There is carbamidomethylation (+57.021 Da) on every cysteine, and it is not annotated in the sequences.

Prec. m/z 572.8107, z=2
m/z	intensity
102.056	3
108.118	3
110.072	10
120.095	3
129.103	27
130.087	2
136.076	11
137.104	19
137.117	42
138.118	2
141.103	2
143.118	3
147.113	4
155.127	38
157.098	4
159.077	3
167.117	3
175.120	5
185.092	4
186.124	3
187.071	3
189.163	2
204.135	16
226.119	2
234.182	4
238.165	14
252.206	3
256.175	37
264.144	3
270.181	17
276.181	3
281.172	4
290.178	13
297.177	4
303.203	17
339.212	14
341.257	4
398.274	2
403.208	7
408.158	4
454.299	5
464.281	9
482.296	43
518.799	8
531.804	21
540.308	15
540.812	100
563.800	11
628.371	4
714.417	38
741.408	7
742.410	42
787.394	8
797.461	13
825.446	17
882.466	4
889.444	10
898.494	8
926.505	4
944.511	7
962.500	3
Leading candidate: R[+10.0083]ITTPYM[+15.9949]TK[+8.0142] [99%]
PTMs: a heavy SILAC label on R1, oxidation on M7 and a heavy SILAC label on K9 | Formula: C37[13C]12H83N7[15N]6O15S | Monoisotopic mass: 1143.6077 Da | Error: -0.7 ppm | Matched intensity: 61% | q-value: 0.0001 | Source protein: DNA-directed RNA polymerases I, II, and III subunit RPABC2 (POLR2F, P61218) | Organism: Homo sapiens | Precursor neutral mass: 1143.607 Da
Peak assignments: 136.076: imm. Y, 137.117: y1-H2O, 138.118: y1-H2O M+1, 155.127: y1, 238.165: y2-H2O, 252.206: a2, 256.175: y2, 281.172: b5-H2O(2+), 290.178: b5(2+), 339.212: y3-CH4SO, 403.208: y3, 408.158: PYM[+15.9949] internal, 454.299: a4, 464.281: b4-H2O, 482.296: b4, 540.812: p-CH4SO(2+), 714.417: a6, 742.410: b6, 825.446: b7-CH4SO, 889.444: b7

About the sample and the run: The biological material was derived from Homo sapiens. Experimental condition: strain: HEK293T; material: nuclear extract pull-down; extract: mononucleosome pull-down, in-gel digest; bait: H2AK119ub1 mononucleosome and unmodified H2A mononucleosome mixed. Proteins were subjected to digestion with trypsin. Instrument = Q Exactive; fragmentation = HCD.